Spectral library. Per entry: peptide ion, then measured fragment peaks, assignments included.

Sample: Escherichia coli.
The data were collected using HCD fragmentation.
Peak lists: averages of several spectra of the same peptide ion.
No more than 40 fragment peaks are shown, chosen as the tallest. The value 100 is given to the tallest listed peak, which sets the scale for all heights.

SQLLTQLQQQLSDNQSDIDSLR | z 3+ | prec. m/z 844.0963
120.0814=23
129.1026=55
130.0864=10
136.0760=49
147.1129=15
175.1194=31 "y1"
181.0614=14
183.1498=38
197.1287=11
211.1441=13
216.0983=100 "b2"
230.1139=16 "internal TQ"
240.0980=20
246.1816=14
257.1250=18 "internal QQ"
325.1874=11
329.1826=65 "b3"
353.1827=10
368.1560=11
375.2360=39 "y3"
442.2666=11 "b4"
490.2638=26 "y4"
583.2861=10
603.3476=30 "y5"
677.3226=10
718.3769=18 "y6"
780.4227=11
805.4078=50 "y7"
933.4684=12 "y8"
1047.5083=19 "y9"
1142.4969=21
1143.4979=23
1162.5375=17 "y10"
1232.5383=11 "y11-NH3"
1249.5684=43 "y11"
1283.7323=10
1353.6302=13
1354.7806=13
1362.6541=14 "y12"
1394.7467=10
Probability correct: 99%

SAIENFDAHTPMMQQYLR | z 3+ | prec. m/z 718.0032
159.0773=22 "b2"
173.1292=11
175.1199=16 "y1"
183.1501=13
201.1242=15
211.1448=19
215.1401=22 "internal IE-CO"
226.1193=8
229.1558=23
230.1155=9
239.1149=10 "internal HT"
243.1348=15 "internal IE"
244.1306=13
244.1652=8 "a3"
272.1612=12 "b3"
275.1495=10
277.1670=27
278.1501=12
291.1170=10
314.1721=9 "internal AIE"
326.2094=27
393.1783=8
428.2151=45 "internal AIEN"
456.2848=17
487.3053=12
600.3478=29
602.3678=34
603.3143=13
643.8135=13 "y10-H2O++"
686.2899=12
707.3869=14 "y5"
815.3358=9
838.4277=12 "y6"
867.8994=11 "y14-NH3++"
876.4057=12 "y14++"
931.9236=16 "y15-H2O++"
940.9279=15 "y15++"
1066.5219=100 "y8"
1167.5699=33 "y9"
1304.6270=12 "y10"
Probability correct: 99%

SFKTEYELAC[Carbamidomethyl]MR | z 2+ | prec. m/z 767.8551
110.0716=5
120.0810=5 "F immonium"
129.1024=100
130.0865=2
136.0758=4 "Y immonium"
147.1129=4
158.0924=2 "y1-NH3"
168.1132=2
175.1190=10 "y1"
185.1285=3 "internal LA"
199.1804=11
207.1128=24 "a2"
212.1394=2 "internal KT-H2O"
230.1499=2 "internal KT"
231.0977=2 "internal TE"
235.1078=4 "b2"
276.1706=6 "internal FK"
306.1596=3 "y2"
363.2028=4 "b3"
402.2133=4
428.2289=3
446.2399=4 "b4-H2O"
449.1636=3 "y3-NH3"
464.2502=9 "b4"
466.1896=5 "y3"
537.2269=10 "y4"
575.2815=3 "b5-H2O"
593.2927=4 "b5"
641.7995=3 "y10-H2O++"
650.3108=13 "y5"
650.8040=15 "y10++"
756.3559=2 "b6"
779.3534=15 "y6"
942.4159=28 "y7"
1053.4467=4 "y8-H2O"
1071.4580=28 "y8"
1154.4944=7 "y9-H2O"
1172.5063=55 "y9"
1300.5978=8 "y10"
Probability correct: 99%

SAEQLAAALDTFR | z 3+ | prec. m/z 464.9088
120.0810=100 "F immonium"
129.0661=14
129.1025=49
130.0865=29
131.0815=31 "a2"
136.0760=27
143.0816=11 "internal AA"
143.1179=30
147.1129=33
157.1335=33
158.0925=11 "y1-NH3"
159.0766=40 "b2"
159.0914=11
166.0859=12
171.1129=13
175.1191=59 "y1"
183.1131=12
187.0718=13
199.1806=16
201.0874=14 "internal AE"
201.1232=20 "internal LD-CO"
215.1394=22
229.1169=18 "internal LD"
240.0979=19 "internal EQ-H2O"
258.1082=20 "internal EQ"
288.1189=11 "b3"
300.1563=15 "internal ALD"
305.1591=12 "y2-NH3"
322.1863=16 "y2"
416.1787=19 "b4"
423.2351=78 "y3"
424.2329=13 "y3 13C"
520.2511=16 "y4-H2O"
529.2628=20 "b5"
538.2615=99 "y4"
600.2909=17
651.3451=57 "y5"
671.3350=14 "b7"
722.3833=37 "y6"
793.4206=38 "y7"
Probability correct: 99%

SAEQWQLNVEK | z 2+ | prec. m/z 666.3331
101.0712=58 "Q immonium"
102.0552=45 "E immonium"
110.0715=57
120.0810=39
129.0661=28
129.1025=64 "y1-H2O"
130.0864=37 "y1-NH3"
131.0817=100 "a2"
136.0759=34
143.1180=30
147.0765=19
147.1130=63 "y1"
159.0766=100 "b2"
159.0916=43 "W immonium"
171.1130=30
175.1190=47
183.1491=20
187.1441=19
199.1806=18
200.1394=25 "internal LN-CO"
201.1234=21
215.1389=21
228.1343=26 "internal LN"
240.0981=44 "internal EQ-H2O"
242.1498=20 "internal QL"
258.1085=53 "internal EQ"
258.1448=32 "y2-H2O"
276.1566=29 "y2"
288.1185=35 "b3"
305.1459=19
327.1978=24 "internal LNV"
375.2241=22 "y3"
426.1763=24
489.2672=48 "y4"
602.3520=53 "y5"
713.3896=23 "y6-NH3"
728.3302=25
730.4122=35 "y6"
746.3753=26
916.4862=60 "y7"
Probability correct: 99%